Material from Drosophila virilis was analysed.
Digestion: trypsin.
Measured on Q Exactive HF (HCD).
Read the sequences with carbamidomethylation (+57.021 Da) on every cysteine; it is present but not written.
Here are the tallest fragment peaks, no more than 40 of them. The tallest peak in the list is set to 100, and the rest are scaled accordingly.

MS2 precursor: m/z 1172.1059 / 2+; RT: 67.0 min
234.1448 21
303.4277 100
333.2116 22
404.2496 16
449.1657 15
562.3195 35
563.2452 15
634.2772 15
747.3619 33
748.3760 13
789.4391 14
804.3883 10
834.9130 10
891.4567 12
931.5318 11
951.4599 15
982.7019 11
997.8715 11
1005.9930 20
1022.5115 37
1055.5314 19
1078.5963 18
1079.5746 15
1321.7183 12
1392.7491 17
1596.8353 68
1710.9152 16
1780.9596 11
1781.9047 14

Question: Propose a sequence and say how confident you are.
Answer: GKDFDAIGFAKDFAAGGISAAVSK
How sure: confident, 99%

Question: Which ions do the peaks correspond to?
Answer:
y2	234.1448
y3	333.2116
y4	404.2496
internal DFDA	449.1657
y6	562.3195
b5	563.2452
b6	634.2772
b7	747.3619
y9	789.4391
b8	804.3883
b17^2	834.9130
b18^2	891.4567
y11	931.5318
b9	951.4599
b21^2	1005.9930
b10	1022.5115
b22^2	1055.5314
y12	1078.5963
y14	1321.7183
y15	1392.7491
y17	1596.8353
y19	1780.9596
b18	1781.9047

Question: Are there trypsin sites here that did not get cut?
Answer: 2 left uncut: after K2 and K11.

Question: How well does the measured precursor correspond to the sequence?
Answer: m/z (calc) = 1172.1026; error = +2.8 ppm.

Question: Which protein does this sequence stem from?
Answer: ADP/ATP translocase (Dvir\GJ15782, B4M9X6), residues 2 to 25.